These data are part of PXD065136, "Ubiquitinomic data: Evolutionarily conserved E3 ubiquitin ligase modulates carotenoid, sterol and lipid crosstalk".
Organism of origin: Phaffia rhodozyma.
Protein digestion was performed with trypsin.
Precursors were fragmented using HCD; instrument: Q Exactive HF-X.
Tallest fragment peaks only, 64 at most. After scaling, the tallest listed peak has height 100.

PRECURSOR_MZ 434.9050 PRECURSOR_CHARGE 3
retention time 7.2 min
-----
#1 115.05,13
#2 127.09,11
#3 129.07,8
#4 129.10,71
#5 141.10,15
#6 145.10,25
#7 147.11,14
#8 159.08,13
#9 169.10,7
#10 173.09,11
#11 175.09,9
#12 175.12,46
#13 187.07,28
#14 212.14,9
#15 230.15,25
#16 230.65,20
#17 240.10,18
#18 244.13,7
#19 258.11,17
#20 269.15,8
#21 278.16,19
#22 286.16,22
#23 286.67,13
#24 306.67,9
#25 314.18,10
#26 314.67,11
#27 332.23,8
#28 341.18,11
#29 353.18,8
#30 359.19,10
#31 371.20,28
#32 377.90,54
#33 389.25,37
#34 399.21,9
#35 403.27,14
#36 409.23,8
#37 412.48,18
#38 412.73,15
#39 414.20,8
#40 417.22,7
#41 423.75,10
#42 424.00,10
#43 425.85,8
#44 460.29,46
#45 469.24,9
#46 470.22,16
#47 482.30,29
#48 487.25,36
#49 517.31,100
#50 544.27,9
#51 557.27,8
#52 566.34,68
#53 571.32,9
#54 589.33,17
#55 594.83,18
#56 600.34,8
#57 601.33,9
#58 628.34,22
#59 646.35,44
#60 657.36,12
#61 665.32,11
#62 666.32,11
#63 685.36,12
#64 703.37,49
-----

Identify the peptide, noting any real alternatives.
  TKEQLGEGAK[+114.0429]K - almost certain

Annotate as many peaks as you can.
y1 147.11
y2 389.25
y3 460.29
y3²⁺ 230.65
y4 517.31
y5 646.35
y6 703.37
y10²⁺ 601.33
b2 230.15
b3 359.19
b4 487.25
b4²⁺ 244.13
b5 600.34
b6 657.36
y1-H2O 129.10
y5-H2O 628.34
y5-H2O²⁺ 314.67
y6-H2O 685.36
b2-H2O 212.14
b3-H2O 341.18
b4-H2O 469.24
b4-NH3 470.22
int(GA) 129.07
int(GE-CO) 159.08
int(GE) 187.07
int(EQ-H2O) 240.10
int(EQ) 258.11
int(AK[+114.0429]) 314.18
int(GAK[+114.0429]) 371.20

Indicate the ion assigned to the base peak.
The signal at m/z 517.31 corresponds to y4, namely the last 4 residues (GAKK), charge 1+.